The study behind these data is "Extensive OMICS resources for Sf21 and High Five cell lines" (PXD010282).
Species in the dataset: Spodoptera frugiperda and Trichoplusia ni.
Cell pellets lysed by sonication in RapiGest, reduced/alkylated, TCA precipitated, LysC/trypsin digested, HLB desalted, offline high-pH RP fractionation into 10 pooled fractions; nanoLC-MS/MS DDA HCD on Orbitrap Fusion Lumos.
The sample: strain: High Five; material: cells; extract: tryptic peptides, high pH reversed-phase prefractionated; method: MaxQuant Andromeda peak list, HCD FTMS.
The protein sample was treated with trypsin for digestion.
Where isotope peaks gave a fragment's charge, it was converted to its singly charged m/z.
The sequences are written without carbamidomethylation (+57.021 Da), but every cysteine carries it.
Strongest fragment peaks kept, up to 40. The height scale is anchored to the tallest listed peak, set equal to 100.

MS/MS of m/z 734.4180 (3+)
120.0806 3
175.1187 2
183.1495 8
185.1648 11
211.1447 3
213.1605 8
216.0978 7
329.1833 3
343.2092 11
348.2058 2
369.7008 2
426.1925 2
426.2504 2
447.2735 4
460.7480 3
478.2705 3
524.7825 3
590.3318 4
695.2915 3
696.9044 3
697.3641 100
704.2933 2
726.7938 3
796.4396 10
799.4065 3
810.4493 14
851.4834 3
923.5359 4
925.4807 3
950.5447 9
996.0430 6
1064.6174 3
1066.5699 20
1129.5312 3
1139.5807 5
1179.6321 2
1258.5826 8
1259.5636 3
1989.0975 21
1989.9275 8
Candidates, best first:
1. LVPGRENLALSQLIPAADAPR: very likely
Chemical formula: C97H165N29O29 | Matched intensity: 63% | Order not fixed by the main ion series: L1-V2, P3-A9, L10-Q12, P15-D18, A19-P20
Assigned peaks: 175.1187 y1; 183.1495 int. IP-CO; 185.1648 a2; 211.1447 int. IP; 213.1605 b2; 216.0978 int. SQ; 329.1833 int. LSQ; 343.2092 y3; 697.3641 y7; 810.4493 y8; 923.5359 y9; 950.5447 b9; 1989.0975 y19